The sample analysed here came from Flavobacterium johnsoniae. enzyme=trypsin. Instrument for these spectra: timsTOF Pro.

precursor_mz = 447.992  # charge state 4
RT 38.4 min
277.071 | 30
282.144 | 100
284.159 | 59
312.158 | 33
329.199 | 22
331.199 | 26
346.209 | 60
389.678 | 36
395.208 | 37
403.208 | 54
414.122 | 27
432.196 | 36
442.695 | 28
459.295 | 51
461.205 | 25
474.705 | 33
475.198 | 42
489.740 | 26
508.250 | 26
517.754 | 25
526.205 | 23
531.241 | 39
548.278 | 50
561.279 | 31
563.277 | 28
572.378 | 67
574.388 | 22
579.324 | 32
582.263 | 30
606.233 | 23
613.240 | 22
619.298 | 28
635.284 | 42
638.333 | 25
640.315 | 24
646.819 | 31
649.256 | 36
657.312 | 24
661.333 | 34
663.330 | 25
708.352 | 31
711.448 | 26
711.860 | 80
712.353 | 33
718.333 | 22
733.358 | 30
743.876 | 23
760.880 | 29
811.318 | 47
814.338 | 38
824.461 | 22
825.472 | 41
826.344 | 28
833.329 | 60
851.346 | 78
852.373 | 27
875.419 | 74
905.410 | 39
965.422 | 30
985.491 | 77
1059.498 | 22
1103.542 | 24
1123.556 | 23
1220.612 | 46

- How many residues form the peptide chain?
  Number of residues: 16.

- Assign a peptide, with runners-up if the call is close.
  VAVPTTVHC[Carbamidomethyl]DHLIQAK
Reliability: firm, 99%

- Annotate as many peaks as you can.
  346.209 y3, 459.295 y4, 548.278 b15+++, 561.279 y9++, 572.378 y5, 661.333 y11++, 711.860 y12++, 824.461 y7, 1103.542 y9-H2O, 1220.612 y10